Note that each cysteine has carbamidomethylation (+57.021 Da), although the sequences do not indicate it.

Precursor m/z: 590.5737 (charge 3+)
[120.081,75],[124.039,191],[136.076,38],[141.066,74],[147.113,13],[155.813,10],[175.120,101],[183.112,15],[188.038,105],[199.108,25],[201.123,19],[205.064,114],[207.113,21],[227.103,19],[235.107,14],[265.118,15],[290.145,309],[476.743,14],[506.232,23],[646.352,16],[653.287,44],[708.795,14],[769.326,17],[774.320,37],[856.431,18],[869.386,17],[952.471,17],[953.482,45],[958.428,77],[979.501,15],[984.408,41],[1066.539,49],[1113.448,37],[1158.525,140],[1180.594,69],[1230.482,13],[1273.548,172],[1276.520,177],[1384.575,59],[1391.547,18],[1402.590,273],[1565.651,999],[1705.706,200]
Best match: GM[Oxidation]YEDFSRDTFDDR
Certainty: 99%
Modified residues: oxidation on M2
Calculated monoisotopic mass: 1768.6999 Da
Error: -0.3 ppm
Share of listed intensity explained: 66%
Bonds covered: 8 of 13
Observed mass: 1768.699 Da
Residues whose order the peaks leave open: G1-M2, S7-D9, T10-D12
Annotation: 1565.651 [y12]; 290.145 [y2]; 1402.590 [y11]; 1273.548 [y10]; 1158.525 [y9]; 205.064 [b2]; 175.120 [y1]; 120.081 [immonium F]; 141.066 [b2-CH4SO]; 1384.575 [y11-H2O]; 653.287 [y5]; 136.076 [immonium Y]; 774.320 [y12-H2O++]; 506.232 [y8++]; 207.113 [internal-FS-CO]; 235.107 [internal-FS]

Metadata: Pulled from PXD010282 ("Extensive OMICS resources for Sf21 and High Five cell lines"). Species in the dataset: Spodoptera frugiperda and Trichoplusia ni. Sample details: strain: High Five; material: cells; extract: tryptic peptides, high pH reversed-phase prefractionated; method: MaxQuant Andromeda peak list, HCD FTMS. The digestion used trypsin. Fragment m/z values are singly charged equivalents where a charge could be assigned, and as recorded otherwise.